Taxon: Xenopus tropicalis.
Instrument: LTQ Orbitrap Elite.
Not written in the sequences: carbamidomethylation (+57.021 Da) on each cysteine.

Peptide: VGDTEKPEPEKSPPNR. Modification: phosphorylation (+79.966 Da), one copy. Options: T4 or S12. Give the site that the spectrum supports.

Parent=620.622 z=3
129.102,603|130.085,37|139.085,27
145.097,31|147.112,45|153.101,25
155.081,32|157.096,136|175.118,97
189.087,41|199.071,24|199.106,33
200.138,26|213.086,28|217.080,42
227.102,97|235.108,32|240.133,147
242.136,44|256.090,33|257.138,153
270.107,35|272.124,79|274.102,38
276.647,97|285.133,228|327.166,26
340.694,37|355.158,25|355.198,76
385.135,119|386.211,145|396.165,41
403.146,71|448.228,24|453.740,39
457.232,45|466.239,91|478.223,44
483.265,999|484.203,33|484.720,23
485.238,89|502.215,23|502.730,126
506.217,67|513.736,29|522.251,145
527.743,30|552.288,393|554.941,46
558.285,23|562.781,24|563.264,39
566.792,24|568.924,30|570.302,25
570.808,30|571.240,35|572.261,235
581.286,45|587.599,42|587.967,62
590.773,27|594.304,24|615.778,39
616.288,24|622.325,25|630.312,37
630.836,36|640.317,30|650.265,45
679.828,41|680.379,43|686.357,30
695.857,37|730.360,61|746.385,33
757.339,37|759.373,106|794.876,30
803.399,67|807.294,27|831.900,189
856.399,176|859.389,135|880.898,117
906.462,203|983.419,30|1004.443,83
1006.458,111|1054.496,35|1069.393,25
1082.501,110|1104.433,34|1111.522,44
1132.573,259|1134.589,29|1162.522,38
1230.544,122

ion(s): y8^2 at 502.730, b8 at 856.399 and y10 at 1230.544 | fits: S12 | does not fit: T4. VGDTEKPEPEKS(+79.97)PPNR, with S12 as the site.

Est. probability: 99%
Annotated peaks: 129.102 (a2) | 139.085 (b2-H2O) | 157.096 (b2) | 175.118 (y1) | 189.087 (internal DT-CO) | 199.071 (internal DT-H2O) | 199.106 (internal PE-CO) | 217.080 (internal DT) | 227.102 (internal PE) | 242.136 (y4^2) | 256.090 (internal GDT-H2O) | 272.124 (b3) | 274.102 (internal GDT) | 276.647 (y5-H3PO4^2) | 340.694 (y6-H3PO4^2) | 355.158 (b4-H2O) | 355.198 (internal EKP) | 386.211 (y3) | 403.146 (internal GDTE) | 453.740 (y8-H3PO4^2) | 466.239 (y4-NH3) | 483.265 (y4) | 484.203 (b5-H2O) | 502.215 (b5) | 502.730 (y8^2) | 552.288 (y5-H3PO4) | 566.792 (y10-H3PO4^2) | 581.286 (internal PEPEK) | 587.599 (y15^3) | 587.967 (p-H3PO4^3) | 615.778 (y10^2) | 616.288 (y10^2 M+1) | 630.312 (b6) | 630.836 (y11-H3PO4^2) | 640.317 (b12-H3PO4^2) | 650.265 (y5) | 679.828 (y11^2) | 680.379 (y6-H3PO4) | 794.876 (y13^2) | 803.399 (y14-H3PO4^2) | 831.900 (y15-H3PO4^2) | 856.399 (b8) | 880.898 (y15^2) | 906.462 (y8-H3PO4) | 1004.443 (y8) | 1054.496 (a10) | 1082.501 (b10) | 1132.573 (y10-H3PO4) | 1230.544 (y10)